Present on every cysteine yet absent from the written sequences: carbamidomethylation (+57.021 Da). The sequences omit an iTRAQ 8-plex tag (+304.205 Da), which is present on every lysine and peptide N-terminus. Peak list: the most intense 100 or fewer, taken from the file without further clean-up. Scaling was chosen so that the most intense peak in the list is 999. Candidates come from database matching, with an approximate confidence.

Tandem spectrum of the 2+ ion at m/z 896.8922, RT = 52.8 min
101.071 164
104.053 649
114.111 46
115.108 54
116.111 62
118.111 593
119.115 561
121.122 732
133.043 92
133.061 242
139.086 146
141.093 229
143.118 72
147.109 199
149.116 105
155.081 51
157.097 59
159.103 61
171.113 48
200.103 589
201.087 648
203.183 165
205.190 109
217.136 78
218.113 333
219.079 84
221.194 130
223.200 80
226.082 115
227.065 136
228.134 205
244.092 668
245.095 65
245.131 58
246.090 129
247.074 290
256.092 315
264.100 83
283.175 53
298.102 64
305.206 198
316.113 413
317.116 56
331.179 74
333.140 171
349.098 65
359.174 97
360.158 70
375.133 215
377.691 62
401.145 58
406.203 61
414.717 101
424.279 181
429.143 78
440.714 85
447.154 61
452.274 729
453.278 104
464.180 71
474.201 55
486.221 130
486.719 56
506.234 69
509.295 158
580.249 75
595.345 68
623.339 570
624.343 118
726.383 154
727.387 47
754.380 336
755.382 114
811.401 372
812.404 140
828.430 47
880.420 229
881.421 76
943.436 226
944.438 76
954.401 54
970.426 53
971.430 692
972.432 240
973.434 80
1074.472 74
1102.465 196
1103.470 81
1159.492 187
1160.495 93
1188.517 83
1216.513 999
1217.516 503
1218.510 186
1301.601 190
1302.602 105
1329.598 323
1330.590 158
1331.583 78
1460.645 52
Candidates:
1. FGNMGCMGGLMDQA	secure
Share of listed intensity explained: 79%
Bond coverage: 12 of 13
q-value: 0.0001
Residues whose order the peaks leave open: Q13-A14
Identified fragments: 101.07: Q immonium; 104.05: M immonium; 114.11: reporter ion; 115.11: reporter ion; 116.11: reporter ion; 118.11: reporter ion; 119.12: reporter ion; 121.12: reporter ion; 133.04: C(cam) immonium; 143.12: GL-CO internal; 171.11: GL internal; 200.10: y2-H2O; 201.09: y2-NH3; 217.14: LM-CO internal; 218.11: y2; 219.08: MD-CO internal; 228.13: GGL internal; 244.09: DQ internal; 245.10: DQ internal+i; 245.13: LM internal; 246.09: NM internal; 247.07: MD internal; 316.11: y3-NH3; 317.12: y3-NH3+i; 333.14: y3; 349.10: MGC internal; 359.17: MGGL internal; 360.16: LMD internal; 375.13: MDQ internal; 424.28: a1; 447.15: y4-NH3; 452.27: b1; 453.28: b1+i; 464.18: y4; 509.30: b2; 595.35: a3; 623.34: b3; 624.34: b3+i; 726.38: a4; 727.39: a4+i; 754.38: b4; 755.38: b4+i; 811.40: b5; 812.40: b5+i; 943.44: a6; 944.44: a6+i; 954.40: b6-NH3; 971.43: b6; 972.43: b6+i; 973.43: b6+2i; 1074.47: a7; 1102.47: b7; 1103.47: b7+i; 1159.49: b8; 1160.50: b8+i; 1188.52: a9; 1216.51: b9; 1217.52: b9+i; 1218.51: b9+2i; 1301.60: a10; 1302.60: a10+i; 1329.60: b10; 1460.65: b11

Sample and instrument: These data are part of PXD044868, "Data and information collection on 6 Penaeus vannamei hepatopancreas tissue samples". Material from Penaeus vannamei was analysed. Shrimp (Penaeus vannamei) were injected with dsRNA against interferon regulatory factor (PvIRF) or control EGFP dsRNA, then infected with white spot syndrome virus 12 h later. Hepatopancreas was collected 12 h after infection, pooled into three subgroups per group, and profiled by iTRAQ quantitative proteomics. Enzyme: trypsin. Acquired on Q Exactive HF.